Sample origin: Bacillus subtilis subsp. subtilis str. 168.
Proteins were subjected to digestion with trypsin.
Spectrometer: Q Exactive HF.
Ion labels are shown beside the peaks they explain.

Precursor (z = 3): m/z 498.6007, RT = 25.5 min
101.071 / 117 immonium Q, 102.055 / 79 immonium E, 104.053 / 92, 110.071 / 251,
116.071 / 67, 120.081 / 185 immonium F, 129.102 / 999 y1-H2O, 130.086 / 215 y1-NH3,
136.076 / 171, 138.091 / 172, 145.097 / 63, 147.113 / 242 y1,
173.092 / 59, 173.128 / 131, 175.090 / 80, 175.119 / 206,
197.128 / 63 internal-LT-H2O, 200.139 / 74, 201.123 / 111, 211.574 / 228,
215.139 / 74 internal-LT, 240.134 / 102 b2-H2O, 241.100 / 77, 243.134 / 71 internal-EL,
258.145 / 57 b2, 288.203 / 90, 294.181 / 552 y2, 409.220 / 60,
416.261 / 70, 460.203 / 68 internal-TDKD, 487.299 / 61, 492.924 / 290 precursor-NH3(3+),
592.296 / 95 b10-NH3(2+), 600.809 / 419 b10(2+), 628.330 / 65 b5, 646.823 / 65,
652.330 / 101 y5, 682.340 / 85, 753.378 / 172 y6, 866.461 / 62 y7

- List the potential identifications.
  1. KELEQLTDKDFK (confidence 0.99)

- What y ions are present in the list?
  y1, y2, y5, y6 and y7.

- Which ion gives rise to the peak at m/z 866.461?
  Ion y7 is the peak at m/z 866.461: the last 7 residues (LTDKDFK), charge 1+.

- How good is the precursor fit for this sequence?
  Calculated m/z: 498.5997; error: +2.0 ppm.